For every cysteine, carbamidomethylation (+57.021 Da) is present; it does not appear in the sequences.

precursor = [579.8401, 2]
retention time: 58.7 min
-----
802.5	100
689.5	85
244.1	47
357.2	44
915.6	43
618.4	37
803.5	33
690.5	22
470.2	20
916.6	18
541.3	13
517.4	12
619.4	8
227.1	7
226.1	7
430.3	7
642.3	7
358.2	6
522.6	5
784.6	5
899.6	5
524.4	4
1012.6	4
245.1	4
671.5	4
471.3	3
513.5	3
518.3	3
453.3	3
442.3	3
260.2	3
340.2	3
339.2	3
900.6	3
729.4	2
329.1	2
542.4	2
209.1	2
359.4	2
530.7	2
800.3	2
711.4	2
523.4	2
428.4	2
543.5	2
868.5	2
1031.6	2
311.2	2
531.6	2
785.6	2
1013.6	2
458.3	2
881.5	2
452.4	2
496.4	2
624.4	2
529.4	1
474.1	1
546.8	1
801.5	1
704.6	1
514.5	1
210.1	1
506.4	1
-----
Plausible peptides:
- DQIIATSAVIK (99%)
Elemental formula: C51H91N13O17; Monoisotopic mass: 1157.6656 Da; Share of listed intensity explained: 92%; Neutral mass: 1157.666 Da
What each peak is: 226.1 -> b2-H2O | 227.1 -> b2-NH3 | 244.1 -> b2 | 260.2 -> y2 | 329.1 -> a3 | 339.2 -> b3-H2O | 340.2 -> b3-NH3 | 357.2 -> b3 | 358.2 -> b3+i | 430.3 -> y4 | 442.3 -> a4 | 453.3 -> b4-NH3 | 470.2 -> b4 | 471.3 -> b4+i | 517.4 -> y5 | 518.3 -> y5+i | 523.4 -> b5-H2O | 524.4 -> b5-NH3 | 541.3 -> b5 | 542.4 -> b5+i | 618.4 -> y6 | 619.4 -> y6+i | 642.3 -> b6 | 671.5 -> y7-H2O | 689.5 -> y7 | 690.5 -> y7+i | 711.4 -> b7-H2O | 729.4 -> b7 | 784.6 -> y8-H2O | 785.6 -> y8-H2O+i | 800.3 -> b8 | 802.5 -> y8 | 803.5 -> y8+i | 881.5 -> b9-H2O | 899.6 -> b9 | 900.6 -> b9+i | 915.6 -> y9 | 916.6 -> y9+i | 1012.6 -> b10 | 1013.6 -> b10+i

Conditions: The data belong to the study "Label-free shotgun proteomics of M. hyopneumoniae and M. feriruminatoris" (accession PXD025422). Organisms in this study: Mesomycoplasma hyopneumoniae 232 and Mycoplasma feriruminatoris. Recorded for this sample: strain: 232; material: cells; medium: Hayflick medium without glucose with 0.5% sodium pyruvate; time: 48 h growth. Proteolysis was carried out with trypsin. Setup: LTQ Orbitrap Velos, CID. Fragment tolerance: 0.5 m/z.